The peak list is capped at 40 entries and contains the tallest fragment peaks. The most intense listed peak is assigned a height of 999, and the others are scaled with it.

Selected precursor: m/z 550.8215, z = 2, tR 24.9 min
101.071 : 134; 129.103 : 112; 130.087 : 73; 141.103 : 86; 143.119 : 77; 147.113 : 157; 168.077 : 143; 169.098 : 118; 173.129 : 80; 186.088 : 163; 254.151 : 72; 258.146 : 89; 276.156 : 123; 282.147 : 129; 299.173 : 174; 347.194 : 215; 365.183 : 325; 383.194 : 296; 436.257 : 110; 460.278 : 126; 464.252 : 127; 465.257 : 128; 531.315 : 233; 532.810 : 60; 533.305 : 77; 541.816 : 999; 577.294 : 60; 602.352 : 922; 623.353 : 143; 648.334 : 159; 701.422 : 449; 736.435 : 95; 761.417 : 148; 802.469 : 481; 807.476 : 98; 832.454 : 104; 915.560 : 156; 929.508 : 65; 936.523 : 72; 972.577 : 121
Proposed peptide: QGLTVAALAEK (confidence 99%)
Elemental formula: C48H85N13O16
Theoretical neutral mass: 1099.6237 Da
Precursor error: +4.3 ppm
Explained intensity: 76%
Cleavages seen: 10 of 10
Source protein: Predicted transcription factor, homolog of eukaryotic MBF1 (SAMN02745219_02118, A0A1M6HVD3)
Residues: 149-159
Measured neutral mass: 1099.628 Da
Fragment assignments: 101.071 [a1] | 129.103 [y1-18] | 130.087 [y1-17] | 147.113 [y1] | 168.077 [b2-18] | 186.088 [b2] | 258.146 [y2-18] | 276.156 [y2] | 282.147 [b3-17] | 299.173 [b3] | 347.194 [y3] | 383.194 [b4-17] | 460.278 [y4] | 531.315 [y5] | 541.816 [parent-18^2] | 602.352 [y6] | 623.353 [b7-18] | 701.422 [y7] | 736.435 [b8-18] | 802.469 [y8] | 807.476 [b9-18] | 915.560 [y9] | 936.523 [b10-18] | 972.577 [y10]

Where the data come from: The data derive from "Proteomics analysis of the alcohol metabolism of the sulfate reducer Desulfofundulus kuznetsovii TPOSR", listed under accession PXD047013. Taxonomy: Desulfofundulus sp. TPOSR. Conditions of this sample: strain: TPOSR (DSM 110707); genome: GCF_011393055.1; material: cells; treatment: lactate (20 mM) as electron donor; time: mid-exponential phase. Digestion was done with trypsin. Which instrument and fragmentation? Orbitrap Exploris 480 and HCD.